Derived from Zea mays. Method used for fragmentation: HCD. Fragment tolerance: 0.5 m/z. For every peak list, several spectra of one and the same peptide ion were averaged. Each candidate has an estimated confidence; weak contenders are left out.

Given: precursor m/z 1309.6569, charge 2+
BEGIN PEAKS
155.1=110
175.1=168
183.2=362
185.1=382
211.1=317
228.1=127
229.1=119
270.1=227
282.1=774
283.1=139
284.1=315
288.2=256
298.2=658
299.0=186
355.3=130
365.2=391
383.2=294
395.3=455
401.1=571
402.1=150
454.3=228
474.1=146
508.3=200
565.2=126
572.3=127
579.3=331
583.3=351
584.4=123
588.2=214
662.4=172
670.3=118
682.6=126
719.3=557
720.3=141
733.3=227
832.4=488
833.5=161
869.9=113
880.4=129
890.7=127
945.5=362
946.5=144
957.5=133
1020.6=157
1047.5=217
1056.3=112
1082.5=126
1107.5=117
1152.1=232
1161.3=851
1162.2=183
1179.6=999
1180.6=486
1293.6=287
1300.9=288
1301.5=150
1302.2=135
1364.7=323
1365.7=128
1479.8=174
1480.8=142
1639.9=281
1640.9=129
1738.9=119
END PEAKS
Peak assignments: 1179.6 (y10), 1161.3 (y21^2), 298.2 (b3), 719.3 (y6), 832.4 (y7), 1180.6 (y10 M+1), 395.3 (b4), 185.1 (b2), 945.5 (y8), 579.3 (b6), 1364.7 (y12), 1300.9 (precursor-H2O^2), 1293.6 (y11), 288.2 (y2), 1152.1 (y21-H2O^2), 270.1 (a3 or y2-H2O), 733.3 (b8-H2O), 588.2 (y5), 508.3 (b5), 1479.8 (y13), 662.4 (b7-H2O), 175.1 (y1), 833.5 (y7 M+1), 1020.6 (y18^2), 474.1 (y4), 946.5 (y8 M+1), 1480.8 (y13 M+1), 720.3 (y6 M+1), 880.4 (b9), 1365.7 (y12 M+1), 1082.5 (y9), 1738.9 (y15), 869.9 (y15^2), 1056.3 (y19^2)
Top hit: [Acetyl]-AALPLATAEVC[Carbamidomethyl]DANPHLIMNGELR
P(correct): 99%
Modifications: acetylation on the N-terminus and carbamidomethylation on C11
Elemental formula: C112H184N32O36S2
Calculated monoisotopic mass: 2617.2992 Da
Explained intensity: 60%
Order not shown by the fragments: A1-A2, T7-E9, V10-C11, G21-E22